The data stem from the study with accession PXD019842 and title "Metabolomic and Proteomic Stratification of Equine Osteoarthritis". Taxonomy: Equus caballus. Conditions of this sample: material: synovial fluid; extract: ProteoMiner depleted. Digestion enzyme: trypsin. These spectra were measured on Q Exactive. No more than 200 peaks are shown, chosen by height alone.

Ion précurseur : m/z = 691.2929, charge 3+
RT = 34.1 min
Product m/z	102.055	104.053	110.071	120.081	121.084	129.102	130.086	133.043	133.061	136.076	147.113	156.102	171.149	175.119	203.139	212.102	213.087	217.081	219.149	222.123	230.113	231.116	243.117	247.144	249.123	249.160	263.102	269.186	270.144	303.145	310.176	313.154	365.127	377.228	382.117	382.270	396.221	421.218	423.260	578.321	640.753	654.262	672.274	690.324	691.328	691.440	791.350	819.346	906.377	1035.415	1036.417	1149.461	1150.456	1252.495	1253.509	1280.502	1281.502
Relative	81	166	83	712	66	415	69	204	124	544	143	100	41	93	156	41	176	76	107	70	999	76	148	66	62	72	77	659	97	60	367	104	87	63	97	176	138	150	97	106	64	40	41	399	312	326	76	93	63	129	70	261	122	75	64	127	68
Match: C(+39.99)RDLGSFSENMVVFGC(+57.02)PN 35%
Neutral mass: 2070.857 Da
Peaks accounted for:
| m/z | ion |
|---|---|
| 230.113 | y2 |
| 120.081 | F immonium |
| 1149.461 | b10 |
| 133.043 | C(cam) immonium |
| 213.087 | y2-NH3 |
| 104.053 | M immonium |
| 1035.415 | b9 |
| 1280.502 | b11 |
| 133.061 | y1 |
| 1150.456 | b10 iso1 |
| 819.346 | b7 |
| 365.127 | internal FGC(+57.02) |
| 102.055 | E immonium |
| 791.350 | a7 |
| 231.116 | y2 iso1 |
| 1036.417 | b9 iso1 |
| 1281.502 | b11 iso1 |
| 121.084 | F immonium iso1 |
| 640.753 | b11^2+ |
| 906.377 | b8 |
| 672.274 | b6 |
| 212.102 | y2-H2O |
| 654.262 | b6-H2O |